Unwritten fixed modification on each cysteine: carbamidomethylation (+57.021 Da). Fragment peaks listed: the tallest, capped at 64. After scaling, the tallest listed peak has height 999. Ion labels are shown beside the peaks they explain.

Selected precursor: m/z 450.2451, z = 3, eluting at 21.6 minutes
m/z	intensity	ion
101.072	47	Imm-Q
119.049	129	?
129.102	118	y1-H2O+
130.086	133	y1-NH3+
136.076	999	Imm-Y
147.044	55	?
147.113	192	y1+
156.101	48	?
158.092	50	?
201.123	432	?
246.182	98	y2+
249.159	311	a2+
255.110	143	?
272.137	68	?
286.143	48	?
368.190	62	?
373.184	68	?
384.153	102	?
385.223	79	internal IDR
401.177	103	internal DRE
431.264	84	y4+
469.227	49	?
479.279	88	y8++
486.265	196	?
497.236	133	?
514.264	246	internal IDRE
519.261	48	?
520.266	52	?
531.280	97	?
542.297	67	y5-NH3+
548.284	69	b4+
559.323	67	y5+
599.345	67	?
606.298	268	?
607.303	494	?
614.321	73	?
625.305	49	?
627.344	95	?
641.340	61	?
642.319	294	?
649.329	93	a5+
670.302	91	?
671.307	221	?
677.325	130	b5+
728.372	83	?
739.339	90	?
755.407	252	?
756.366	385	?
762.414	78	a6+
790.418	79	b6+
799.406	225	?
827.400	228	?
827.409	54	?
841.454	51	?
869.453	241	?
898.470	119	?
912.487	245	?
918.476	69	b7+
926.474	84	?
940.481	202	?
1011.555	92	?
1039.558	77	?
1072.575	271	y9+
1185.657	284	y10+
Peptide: YIDREIQNAVK (confidence 99%)
Formula: C59H97N17O19; Precursor error: -0.9 ppm; Cleavages seen: 9 of 10; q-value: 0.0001; Protein: Clusterin (CLU, Q9XSC5); Protein positions: 40-50; Species: Oryctolagus cuniculus; Measured neutral mass: 1347.713 Da

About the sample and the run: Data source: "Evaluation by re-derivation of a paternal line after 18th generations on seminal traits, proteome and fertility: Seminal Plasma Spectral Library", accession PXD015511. Organism(s): Oryctolagus cuniculus. Sample details: strain: paternal line R; material: seminal plasma; extract: 1D SDS-PAGE gel slices, in-gel trypsin digest. Digest: trypsin. Acquired on TripleTOF 5600.